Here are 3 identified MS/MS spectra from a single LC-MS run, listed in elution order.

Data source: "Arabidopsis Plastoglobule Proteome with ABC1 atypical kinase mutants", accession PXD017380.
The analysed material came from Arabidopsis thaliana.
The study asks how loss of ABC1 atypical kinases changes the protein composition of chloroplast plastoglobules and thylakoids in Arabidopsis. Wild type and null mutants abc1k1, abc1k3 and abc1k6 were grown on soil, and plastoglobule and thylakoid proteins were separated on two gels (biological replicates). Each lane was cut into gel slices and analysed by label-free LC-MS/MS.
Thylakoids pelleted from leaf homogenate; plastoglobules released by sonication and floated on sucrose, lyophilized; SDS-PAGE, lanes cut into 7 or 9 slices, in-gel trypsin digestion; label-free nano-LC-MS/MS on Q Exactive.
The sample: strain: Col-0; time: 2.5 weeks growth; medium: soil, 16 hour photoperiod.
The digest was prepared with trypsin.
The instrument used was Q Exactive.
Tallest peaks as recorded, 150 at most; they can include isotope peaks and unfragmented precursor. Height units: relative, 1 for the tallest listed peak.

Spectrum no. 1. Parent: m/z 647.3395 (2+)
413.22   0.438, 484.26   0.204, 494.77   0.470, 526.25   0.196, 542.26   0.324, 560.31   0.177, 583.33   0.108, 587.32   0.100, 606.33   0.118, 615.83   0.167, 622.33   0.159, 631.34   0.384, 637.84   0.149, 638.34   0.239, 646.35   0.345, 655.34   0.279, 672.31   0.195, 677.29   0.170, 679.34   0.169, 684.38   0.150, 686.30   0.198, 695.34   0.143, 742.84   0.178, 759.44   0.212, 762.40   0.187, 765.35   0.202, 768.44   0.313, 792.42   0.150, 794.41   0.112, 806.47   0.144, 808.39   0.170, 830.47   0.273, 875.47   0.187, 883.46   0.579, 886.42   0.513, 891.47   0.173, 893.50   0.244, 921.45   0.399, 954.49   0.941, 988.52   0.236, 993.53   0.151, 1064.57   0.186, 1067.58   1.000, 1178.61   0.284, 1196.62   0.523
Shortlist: {"PEIADIIEHEK": 0.99}
Modified residues: none; Monoisotopic mass: 1292.6612 Da; Precursor error: +2.5 ppm; Measured neutral mass: 1292.664 Da
Fragment annotation: y3 at 413.22, b5 at 526.25, y4 at 542.26, prec-H2O^2+ at 638.34, y5 at 655.34, y6 at 768.44, y7 at 883.46, y8 at 954.49, y9 at 1067.58, y10-H2O at 1178.61, y10 at 1196.62

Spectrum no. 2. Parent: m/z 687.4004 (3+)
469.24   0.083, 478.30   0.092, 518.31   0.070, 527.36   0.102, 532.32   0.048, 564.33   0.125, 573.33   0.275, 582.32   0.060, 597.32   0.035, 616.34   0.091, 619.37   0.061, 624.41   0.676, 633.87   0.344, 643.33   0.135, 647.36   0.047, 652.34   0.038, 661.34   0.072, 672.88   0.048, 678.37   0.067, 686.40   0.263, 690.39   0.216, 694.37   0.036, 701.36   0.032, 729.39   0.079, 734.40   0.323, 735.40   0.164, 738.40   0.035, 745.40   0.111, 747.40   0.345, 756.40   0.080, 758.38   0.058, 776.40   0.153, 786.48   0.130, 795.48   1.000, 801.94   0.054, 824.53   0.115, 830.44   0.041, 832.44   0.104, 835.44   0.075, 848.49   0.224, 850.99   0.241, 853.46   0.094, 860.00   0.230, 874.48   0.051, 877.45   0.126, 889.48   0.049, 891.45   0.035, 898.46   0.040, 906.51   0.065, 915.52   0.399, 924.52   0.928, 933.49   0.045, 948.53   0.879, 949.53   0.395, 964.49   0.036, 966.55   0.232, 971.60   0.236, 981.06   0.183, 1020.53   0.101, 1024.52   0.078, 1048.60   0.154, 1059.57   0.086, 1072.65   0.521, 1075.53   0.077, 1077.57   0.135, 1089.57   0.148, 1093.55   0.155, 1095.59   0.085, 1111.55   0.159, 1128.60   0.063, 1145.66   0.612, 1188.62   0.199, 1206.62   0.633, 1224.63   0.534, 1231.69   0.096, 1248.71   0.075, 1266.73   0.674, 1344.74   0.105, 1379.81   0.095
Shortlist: {"VIEEPLIH[+57.0215]TFSLPPALVK": 0.90}
Modified residues: carbamidomethylation on H8; Monoisotopic mass: 2059.1718 Da; Precursor error: +3.7 ppm; Measured neutral mass: 2059.179 Da
Fragment annotation: internal PPALV at 478.30, internal PLIH[+57.0215] at 518.31, y5 at 527.36, y6 at 624.41, y11^2+ at 633.87, y14-H2O^2+ at 786.48, y14^2+ at 795.48, y8 at 824.53, y15-H2O^2+ at 850.99, y15^2+ at 860.00, y16-H2O^2+ at 915.52, y16^2+ at 924.52, b17-H2O^2+ at 948.53, y9 at 971.60, y17^2+ at 981.06, y10 at 1072.65, y11-H2O at 1248.71, y11 at 1266.73, y12 at 1379.81

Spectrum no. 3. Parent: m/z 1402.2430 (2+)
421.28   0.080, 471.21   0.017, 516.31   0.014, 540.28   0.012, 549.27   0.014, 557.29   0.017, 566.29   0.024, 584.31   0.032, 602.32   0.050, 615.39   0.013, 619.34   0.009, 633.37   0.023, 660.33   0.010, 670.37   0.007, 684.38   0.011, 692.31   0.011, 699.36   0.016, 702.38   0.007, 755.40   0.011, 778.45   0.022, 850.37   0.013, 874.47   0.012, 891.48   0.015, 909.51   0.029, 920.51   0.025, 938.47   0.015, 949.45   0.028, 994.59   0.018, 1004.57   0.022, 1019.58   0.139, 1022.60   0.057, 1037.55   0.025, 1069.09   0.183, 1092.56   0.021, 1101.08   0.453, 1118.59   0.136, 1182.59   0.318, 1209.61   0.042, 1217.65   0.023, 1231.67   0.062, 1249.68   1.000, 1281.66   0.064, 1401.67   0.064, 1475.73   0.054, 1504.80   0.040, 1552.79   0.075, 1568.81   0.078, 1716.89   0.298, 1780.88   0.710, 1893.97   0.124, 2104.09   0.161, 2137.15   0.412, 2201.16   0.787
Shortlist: {"ATTTNLPPLLPDSSIVPFTAM[+15.9949]QSAVSK at M+1": 0.90}
Modified residues: oxidation on M21; Monoisotopic mass: 2801.4521 Da; Measured neutral mass: 2802.471 Da (M+1 peak)
Fragment annotation: internal LPPL at 421.28, b6-H2O at 584.31, b6 at 602.32, y6 at 619.34, internal PFTAM[+15.9949]Q at 692.31, b7 at 699.36, y7-CH4SO at 702.38, y9-CH4SO at 874.47, b9 at 909.51, y9 at 938.47, b10-H2O at 1004.57, b10 at 1022.60, y21-CH4SO^2+ at 1069.09, y21-NH3^2+ at 1092.56, y21^2+ at 1101.08, y11-CH4SO at 1118.59, y11 at 1182.59, b12-NH3 at 1217.65, y12 at 1281.66, b15-NH3 at 1504.80, y15 at 1568.81, y17-CH4SO at 1716.89, y17 at 1780.88, y18 at 1893.97, y20 at 2104.09, y21-CH4SO at 2137.15, y21 at 2201.16